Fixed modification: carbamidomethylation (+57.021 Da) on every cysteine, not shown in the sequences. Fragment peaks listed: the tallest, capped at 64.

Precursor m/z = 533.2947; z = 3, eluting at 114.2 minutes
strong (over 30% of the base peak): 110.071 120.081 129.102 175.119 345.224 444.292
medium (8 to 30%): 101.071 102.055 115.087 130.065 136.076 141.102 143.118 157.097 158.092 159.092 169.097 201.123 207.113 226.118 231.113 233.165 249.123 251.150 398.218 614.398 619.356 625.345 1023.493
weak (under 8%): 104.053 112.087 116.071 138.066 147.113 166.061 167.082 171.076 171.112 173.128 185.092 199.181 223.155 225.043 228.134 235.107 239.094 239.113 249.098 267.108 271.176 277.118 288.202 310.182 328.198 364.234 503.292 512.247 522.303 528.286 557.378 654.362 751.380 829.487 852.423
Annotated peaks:
Imm-F	120.081
Imm-H	110.071
y4	444.292
y1	175.119
y3	345.224
internal VG-CO	129.102
y1-NH3	158.092
internal GL-CO	143.118
internal LH	251.150
a2	249.123
b9-H2O	1023.493
a1	102.055
internal VG	157.097
y6	614.398
internal HE	267.108
y3-NH3	328.198
internal LH-CO	223.155
b2	277.118
b9-H2O++	512.247
Imm-R-NH3	112.087
y8	829.487
y2-NH3	271.176
internal GL	171.112
y5	557.378
internal LLH	364.234
b6-H2O	751.380
internal HE-CO	239.113
y2	288.202
internal HE-H2O	249.098
b7-H2O	852.423
First choice: EFLLHETNGLVGIR, secure
Formula: C72H116N20O21
Calculated mass: 1596.8624 Da
Intensity explained: 64%
Stretches of unproven order: E1-F2, L3-E6, T7-N8

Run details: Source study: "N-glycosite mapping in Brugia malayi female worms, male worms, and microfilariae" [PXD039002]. The biological source of the sample is Brugia malayi. Experimental condition: material: microfilariae; time: microfilariae; treatment: PNGase F deglycosylation in 18O water; extract: total tryptic peptides (no enrichment). Peptides were produced with trypsin as the protease. Which instrument and fragmentation? Q Exactive and HCD.